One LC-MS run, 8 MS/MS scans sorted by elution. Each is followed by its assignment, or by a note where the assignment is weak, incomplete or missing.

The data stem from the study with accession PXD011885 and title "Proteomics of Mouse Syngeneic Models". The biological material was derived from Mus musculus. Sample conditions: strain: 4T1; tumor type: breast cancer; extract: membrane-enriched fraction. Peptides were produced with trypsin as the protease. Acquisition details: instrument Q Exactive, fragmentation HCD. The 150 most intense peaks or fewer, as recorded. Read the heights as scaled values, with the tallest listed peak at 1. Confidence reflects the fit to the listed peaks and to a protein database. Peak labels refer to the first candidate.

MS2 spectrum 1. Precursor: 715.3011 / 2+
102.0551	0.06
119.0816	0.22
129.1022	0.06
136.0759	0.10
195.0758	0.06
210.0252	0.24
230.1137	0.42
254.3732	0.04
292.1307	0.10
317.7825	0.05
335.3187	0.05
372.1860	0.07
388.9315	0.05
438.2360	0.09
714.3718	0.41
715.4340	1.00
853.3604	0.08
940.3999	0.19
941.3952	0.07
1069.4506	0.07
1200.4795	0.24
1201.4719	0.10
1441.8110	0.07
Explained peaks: y8 (853.3604), y9 +S (940.3999), y10 +E (1069.4506), y11 +M (1200.4795), b2 +TQ (230.1137), y1-H2O (129.1022), immonium E (102.0551), y9 13C (941.3952)
Call: TQMESASNSEMSK
Chance of being right: 90%

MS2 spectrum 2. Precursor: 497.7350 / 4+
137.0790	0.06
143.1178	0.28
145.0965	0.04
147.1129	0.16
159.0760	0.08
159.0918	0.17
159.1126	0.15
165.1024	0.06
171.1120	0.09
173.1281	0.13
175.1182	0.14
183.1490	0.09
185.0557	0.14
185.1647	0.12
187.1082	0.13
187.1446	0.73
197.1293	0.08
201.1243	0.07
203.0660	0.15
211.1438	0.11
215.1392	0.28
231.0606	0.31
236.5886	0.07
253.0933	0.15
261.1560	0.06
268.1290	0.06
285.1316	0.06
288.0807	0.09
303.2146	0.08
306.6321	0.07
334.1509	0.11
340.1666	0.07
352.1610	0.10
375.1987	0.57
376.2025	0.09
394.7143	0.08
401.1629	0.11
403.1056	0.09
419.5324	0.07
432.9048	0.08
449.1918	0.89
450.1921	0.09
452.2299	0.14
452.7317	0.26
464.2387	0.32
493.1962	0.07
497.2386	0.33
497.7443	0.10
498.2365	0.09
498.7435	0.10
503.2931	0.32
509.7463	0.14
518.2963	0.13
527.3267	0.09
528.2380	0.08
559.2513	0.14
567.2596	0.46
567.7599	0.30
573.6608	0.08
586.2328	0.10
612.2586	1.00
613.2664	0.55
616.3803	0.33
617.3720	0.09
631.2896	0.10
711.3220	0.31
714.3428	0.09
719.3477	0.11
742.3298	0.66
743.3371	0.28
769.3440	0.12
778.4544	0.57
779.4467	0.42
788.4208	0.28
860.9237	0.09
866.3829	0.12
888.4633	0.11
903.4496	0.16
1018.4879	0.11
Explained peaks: y1 +K (147.1129), y2 +N (261.1560), y4 +GG (375.1987), y5 +K (503.2931), y6 +L (616.3803), y8 +GD (788.4208), y8++ (394.7143), y9 +D (903.4496), y9++ (452.2299), y10 +D (1018.4879), y10++ (509.7463), y10+++ (340.1666), y11++ +D (567.2596), b3 +VDH (352.1610), b6 +FWG (742.3298), b3-H2O (334.1509), a2 (187.1082), internal DDG (288.0807), internal HFWG (528.2380), immonium W (159.0918), y4 13C (376.2025), y11++ 13C (567.7599), b6 13C (743.3371)
Call: VDHFWGLDDDGDLKGGNK
Chance of being right: 99%

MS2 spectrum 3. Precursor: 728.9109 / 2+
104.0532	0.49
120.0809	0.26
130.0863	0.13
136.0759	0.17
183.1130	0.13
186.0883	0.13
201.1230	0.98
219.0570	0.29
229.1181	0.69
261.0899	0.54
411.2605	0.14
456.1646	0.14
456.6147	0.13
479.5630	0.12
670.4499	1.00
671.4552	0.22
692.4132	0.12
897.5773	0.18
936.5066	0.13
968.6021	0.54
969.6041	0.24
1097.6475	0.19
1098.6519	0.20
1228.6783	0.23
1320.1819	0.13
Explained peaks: y6 (670.4499), y8 +NL (897.5773), y9 +A (968.6021), y10 +E (1097.6475), y11 +M (1228.6783), b2 +EV (229.1181), y1-NH3 (130.0863), a2 (201.1230), internal AN (186.0883), internal ME (261.0899), internal LPSI (411.2605), immonium M (104.0532), y6 13C (671.4552), y9 13C (969.6041), y10 13C (1098.6519)
Call: EVMEANLPSILLK
Chance of being right: 90%

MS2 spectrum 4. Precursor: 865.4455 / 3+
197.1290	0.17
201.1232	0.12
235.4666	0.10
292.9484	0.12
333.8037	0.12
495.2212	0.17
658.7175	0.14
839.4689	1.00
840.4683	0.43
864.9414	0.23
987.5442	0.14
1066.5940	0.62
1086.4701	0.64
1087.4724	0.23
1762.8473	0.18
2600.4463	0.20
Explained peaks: y7 (839.4689), y9 +NL (1066.5940), b2 +VT (201.1232), b10 (1086.4701), internal PV (197.1290), internal PYYA (495.2212), y7 13C (840.4683), b10 13C (1087.4724)
Call: VTVEDQNDNAPVFVNLPYYAVVK
Chance of being right: 60%
Other candidates: something unlisted 40%

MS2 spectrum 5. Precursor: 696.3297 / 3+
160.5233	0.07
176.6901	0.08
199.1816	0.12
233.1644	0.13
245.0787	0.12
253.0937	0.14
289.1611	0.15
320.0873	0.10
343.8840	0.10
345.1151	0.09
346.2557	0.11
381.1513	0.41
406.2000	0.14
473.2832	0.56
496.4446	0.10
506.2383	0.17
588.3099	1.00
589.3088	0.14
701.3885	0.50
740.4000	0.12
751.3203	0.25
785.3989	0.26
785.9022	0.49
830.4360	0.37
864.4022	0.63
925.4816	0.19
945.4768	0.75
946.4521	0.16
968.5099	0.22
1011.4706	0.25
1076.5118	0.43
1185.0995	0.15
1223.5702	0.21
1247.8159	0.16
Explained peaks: y3 +GGR (289.1611), y5 +AI (473.2832), y6 +D (588.3099), y7 +I (701.3885), y8 +E (830.4360), y10 +MD (1076.5118), y11 +F (1223.5702), b2 +DH (253.0937), b3 +Q (381.1513), b6 +PC[Carbamidomethyl]I (751.3203), b7 +I (864.4022), b8 +F (1011.4706), b8++ (506.2383), internal DE (245.0787), y6 13C (589.3088)
Call: DHQPC[Carbamidomethyl]IIFMDEIDAIGGR
Chance of being right: 99%

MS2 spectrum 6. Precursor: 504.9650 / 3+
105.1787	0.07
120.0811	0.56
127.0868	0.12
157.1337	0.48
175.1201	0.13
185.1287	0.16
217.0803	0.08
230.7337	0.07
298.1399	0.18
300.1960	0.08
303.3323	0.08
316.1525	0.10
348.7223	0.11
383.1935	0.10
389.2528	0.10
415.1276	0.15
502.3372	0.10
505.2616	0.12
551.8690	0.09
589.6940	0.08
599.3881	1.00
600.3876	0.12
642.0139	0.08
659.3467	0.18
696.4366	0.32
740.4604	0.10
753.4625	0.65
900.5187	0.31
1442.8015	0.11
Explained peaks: y1 +R (175.1201), y3 +LT (389.2528), y4 +L (502.3372), y5 +P (599.3881), y5++ (300.1960), y6 +P (696.4366), y6++ (348.7223), y7 +G (753.4625), y8 +F (900.5187), b2 +AL (185.1287), b4-H2O (383.1935), a2 (157.1337), internal DT (217.0803), internal DTV-H2O (298.1399), internal DTV (316.1525), immonium F (120.0811), y5 13C (600.3876)
Call: ALDTVLFGPPLLTR
Chance of being right: 99%

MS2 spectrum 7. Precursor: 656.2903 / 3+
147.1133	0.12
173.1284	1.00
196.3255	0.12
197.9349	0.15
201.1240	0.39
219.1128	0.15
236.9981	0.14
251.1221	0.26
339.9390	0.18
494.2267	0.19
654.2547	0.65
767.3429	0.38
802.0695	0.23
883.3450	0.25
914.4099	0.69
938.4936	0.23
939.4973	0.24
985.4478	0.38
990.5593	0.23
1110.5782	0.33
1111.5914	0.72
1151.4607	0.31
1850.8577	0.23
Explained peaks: y1 +K (147.1133), y4 +SME (494.2267), y5 +C[Carbamidomethyl] (654.2547), y6 +L (767.3429), y7 +F (914.4099), y8 +A (985.4478), b7 (883.3450)
Call: FSDQEFEVAFLC[Carbamidomethyl]SMEK
Chance of being right: 90%

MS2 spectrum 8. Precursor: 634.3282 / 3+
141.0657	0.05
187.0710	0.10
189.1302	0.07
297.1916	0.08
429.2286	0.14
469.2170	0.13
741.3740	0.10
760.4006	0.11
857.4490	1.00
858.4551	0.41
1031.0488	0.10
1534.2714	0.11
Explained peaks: y6 (760.4006), y7 +P (857.4490), y7++ (429.2286), b2 +GE (187.0710), internal PGWQ (469.2170), y7 13C (858.4551)
Call: GEPGGILC[Carbamidomethyl]FLPGWQEIK
Chance of being right: 60%
Other candidates: something unlisted 40%